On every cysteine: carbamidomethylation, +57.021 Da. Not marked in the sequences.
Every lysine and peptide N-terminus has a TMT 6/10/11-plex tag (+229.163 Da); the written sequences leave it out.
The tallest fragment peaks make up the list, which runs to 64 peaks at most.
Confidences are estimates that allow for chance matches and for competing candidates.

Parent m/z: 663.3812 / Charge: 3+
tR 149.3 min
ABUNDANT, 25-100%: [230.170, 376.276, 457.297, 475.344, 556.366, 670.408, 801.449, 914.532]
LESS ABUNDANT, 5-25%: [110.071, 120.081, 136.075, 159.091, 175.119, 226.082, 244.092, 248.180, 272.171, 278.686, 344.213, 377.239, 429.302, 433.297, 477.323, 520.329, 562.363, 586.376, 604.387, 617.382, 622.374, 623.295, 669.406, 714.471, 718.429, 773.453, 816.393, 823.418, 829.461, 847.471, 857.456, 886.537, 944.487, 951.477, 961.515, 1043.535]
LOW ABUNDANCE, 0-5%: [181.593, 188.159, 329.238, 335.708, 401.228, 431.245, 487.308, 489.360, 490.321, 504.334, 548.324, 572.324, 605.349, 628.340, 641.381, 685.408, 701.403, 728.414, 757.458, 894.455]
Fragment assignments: 376.276 (y_1), 475.344 (y_2), 604.387 (y_3), 718.429 (y_4), 847.471 (y_5), 961.515 (y_6), 344.213 (b_1), 457.297 (b_2), 556.366 (b_3), 670.408 (b_4), 801.449 (b_5), 914.532 (b_6), 586.376 (y_3-H2O), 701.403 (y_4-NH3), 829.461 (y_5-H2O), 944.487 (y_6-NH3), 429.302 (a_2), 773.453 (a_5), 886.537 (a_6), 226.082 (internal NE-H2O), 244.092 (internal NE), 230.170 (intact tag)
Rank 1: NIVNMLINENEVK
Chance of being right: 99%
Modified residues: only the fixed ones
Calculated mass: 1987.1178 Da
Precursor error: +2.0 ppm
Bond coverage: 12 of 12

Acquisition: The sample under study is from Sus scrofa domesticus. Conditions of this sample: material: lung tissue; tmt mix: control and hydrogen sulfide inhalation lung samples; fraction: fraction 4. For digestion, trypsin was used. These are HCD spectra acquired on Orbitrap Fusion Lumos.